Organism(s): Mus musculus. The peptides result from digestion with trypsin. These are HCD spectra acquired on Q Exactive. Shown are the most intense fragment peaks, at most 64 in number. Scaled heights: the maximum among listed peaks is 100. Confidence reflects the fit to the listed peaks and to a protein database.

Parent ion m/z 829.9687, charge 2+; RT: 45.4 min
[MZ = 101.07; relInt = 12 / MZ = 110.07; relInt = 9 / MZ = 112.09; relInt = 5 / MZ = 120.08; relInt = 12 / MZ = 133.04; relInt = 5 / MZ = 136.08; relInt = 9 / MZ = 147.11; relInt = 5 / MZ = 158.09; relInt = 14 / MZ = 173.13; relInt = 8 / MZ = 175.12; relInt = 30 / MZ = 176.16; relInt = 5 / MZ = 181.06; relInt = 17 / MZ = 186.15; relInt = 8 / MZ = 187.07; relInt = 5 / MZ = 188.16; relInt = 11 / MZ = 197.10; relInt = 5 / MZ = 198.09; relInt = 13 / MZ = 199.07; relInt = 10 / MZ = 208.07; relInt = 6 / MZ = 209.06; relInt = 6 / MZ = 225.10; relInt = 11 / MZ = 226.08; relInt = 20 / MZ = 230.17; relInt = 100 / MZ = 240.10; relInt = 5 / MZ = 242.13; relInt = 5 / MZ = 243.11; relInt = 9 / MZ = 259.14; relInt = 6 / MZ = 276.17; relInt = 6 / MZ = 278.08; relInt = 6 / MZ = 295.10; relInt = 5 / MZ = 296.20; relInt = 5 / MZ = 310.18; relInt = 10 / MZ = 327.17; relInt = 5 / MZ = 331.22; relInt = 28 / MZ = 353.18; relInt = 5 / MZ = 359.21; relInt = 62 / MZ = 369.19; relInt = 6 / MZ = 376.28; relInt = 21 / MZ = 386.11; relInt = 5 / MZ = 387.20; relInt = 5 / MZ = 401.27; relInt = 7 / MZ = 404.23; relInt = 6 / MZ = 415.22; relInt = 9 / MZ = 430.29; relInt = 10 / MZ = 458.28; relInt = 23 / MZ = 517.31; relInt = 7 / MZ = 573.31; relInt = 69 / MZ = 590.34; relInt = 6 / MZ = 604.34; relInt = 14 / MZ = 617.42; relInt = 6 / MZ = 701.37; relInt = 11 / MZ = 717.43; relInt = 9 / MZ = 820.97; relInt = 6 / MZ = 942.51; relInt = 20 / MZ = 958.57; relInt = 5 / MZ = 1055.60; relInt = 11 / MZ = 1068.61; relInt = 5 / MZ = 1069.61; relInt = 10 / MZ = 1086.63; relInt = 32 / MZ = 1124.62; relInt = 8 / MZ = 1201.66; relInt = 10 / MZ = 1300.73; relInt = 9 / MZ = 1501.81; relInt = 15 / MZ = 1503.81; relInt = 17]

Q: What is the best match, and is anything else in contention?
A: (+229.16)-EVDQQLLSIQTR 0.99

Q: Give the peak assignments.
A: 175.12 y1 | 276.17 y2 | 404.23 y3 | 517.31 y4 | 604.34 y5 | 717.43 y6 | 958.57 y8 | 1086.63 y9 | 1201.66 y10 | 1300.73 y11 | 359.21 b1 | 458.28 b2 | 573.31 b3 | 701.37 b4 | 942.51 b6 | 1055.60 b7 | 158.09 y1-17 | 259.14 y2-17 | 387.20 y3-17 | 1068.61 y9-18 | 1069.61 y9-17 | 1124.62 b8-18 | 331.22 a1 | 430.29 a2 | 820.97 precursor-18^2 | 101.07 imm(Q) | 112.09 imm(R-17) | 230.17 intact tag

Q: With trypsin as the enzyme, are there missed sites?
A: Missed sites: 0.

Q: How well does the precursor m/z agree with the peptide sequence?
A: The computed m/z is 829.9674; the error is therefore +1.6 ppm.